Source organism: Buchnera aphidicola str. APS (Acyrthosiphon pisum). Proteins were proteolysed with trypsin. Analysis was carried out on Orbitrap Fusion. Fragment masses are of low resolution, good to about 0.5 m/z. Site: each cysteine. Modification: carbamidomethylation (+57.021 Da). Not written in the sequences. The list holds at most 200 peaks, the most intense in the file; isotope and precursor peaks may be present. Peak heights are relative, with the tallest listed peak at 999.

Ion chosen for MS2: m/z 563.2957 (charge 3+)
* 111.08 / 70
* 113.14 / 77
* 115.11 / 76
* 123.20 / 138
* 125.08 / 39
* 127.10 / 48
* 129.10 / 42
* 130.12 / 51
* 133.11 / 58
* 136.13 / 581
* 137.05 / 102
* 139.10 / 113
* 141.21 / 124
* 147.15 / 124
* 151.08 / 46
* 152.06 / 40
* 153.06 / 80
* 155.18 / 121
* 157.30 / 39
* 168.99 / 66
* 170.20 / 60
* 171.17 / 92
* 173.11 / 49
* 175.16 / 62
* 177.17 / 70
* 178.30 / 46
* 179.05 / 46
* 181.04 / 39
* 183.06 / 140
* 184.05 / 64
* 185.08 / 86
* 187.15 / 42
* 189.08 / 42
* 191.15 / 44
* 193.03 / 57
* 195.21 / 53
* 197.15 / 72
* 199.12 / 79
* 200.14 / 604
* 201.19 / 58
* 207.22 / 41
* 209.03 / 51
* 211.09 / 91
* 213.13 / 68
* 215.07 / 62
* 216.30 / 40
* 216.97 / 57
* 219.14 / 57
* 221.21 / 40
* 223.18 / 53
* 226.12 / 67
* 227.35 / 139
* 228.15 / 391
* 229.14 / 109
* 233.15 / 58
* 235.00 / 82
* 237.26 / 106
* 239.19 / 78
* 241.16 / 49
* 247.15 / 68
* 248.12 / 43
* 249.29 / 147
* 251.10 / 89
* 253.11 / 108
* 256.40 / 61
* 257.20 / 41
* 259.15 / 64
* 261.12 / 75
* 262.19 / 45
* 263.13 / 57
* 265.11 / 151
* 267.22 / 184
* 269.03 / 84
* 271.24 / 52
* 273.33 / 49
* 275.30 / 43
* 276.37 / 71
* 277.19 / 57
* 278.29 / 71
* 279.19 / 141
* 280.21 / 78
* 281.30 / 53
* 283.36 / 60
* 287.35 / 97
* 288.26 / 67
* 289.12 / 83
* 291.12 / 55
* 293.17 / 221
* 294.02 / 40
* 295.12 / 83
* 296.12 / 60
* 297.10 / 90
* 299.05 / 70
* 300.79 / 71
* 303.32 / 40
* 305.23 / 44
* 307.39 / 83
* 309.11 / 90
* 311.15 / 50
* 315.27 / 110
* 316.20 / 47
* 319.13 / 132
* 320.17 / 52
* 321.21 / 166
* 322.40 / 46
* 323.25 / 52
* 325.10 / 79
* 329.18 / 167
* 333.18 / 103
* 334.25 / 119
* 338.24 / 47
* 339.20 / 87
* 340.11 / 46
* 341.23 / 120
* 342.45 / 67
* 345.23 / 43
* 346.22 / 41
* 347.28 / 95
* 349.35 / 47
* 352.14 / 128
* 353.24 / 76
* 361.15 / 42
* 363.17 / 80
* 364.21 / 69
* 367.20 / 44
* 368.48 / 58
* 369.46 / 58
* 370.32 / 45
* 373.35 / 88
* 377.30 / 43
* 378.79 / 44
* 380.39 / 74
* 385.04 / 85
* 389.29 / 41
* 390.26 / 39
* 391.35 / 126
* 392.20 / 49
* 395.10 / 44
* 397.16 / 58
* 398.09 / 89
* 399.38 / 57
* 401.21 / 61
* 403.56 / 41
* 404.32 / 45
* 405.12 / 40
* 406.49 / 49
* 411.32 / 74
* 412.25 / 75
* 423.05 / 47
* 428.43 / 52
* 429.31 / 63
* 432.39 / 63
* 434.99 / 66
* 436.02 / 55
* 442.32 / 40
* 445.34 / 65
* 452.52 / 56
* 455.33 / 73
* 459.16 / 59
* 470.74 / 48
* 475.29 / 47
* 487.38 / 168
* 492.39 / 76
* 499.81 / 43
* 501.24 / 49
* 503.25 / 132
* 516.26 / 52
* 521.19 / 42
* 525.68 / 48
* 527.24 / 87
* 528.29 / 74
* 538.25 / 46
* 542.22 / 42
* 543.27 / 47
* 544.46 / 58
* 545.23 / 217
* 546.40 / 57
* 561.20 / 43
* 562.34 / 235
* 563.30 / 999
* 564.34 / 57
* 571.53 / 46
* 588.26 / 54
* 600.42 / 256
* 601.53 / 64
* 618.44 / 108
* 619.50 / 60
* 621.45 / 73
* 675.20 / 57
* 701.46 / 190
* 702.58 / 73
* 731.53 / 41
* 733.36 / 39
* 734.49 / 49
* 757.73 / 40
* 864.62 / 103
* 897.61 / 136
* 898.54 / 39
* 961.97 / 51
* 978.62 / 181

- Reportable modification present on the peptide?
  No.

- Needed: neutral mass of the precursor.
  1686.865 Da, the result of (m/z minus 1.00728) times 3.

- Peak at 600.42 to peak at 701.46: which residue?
  The difference is 101.04, which corresponds to threonine (T), residue mass 101.05.

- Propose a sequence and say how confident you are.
  NISTYMNYTINLLK
Confidence: 99%

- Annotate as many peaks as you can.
  y1-H2O+ (129.10), immonium Y (136.13), y1+ (147.15), a2+ (200.14), b2+ (228.15), b3+ (315.27), y3+ (373.35), y4+ (487.38), b9++ (545.23), y5+ (600.42), y5+ isotope (601.53), y6+ (701.46), y6+ isotope (702.58), y7+ (864.62), y8+ (978.62)

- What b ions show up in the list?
  b2, b3 and b9.

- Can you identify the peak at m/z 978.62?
  Ion y8+ is the peak at m/z 978.62: the last 8 residues (NYTINLLK), charge 1+.

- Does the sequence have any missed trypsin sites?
  None.

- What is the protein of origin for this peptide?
  Porin-like protein BU359 (BU359, P57440), residues 345 to 358.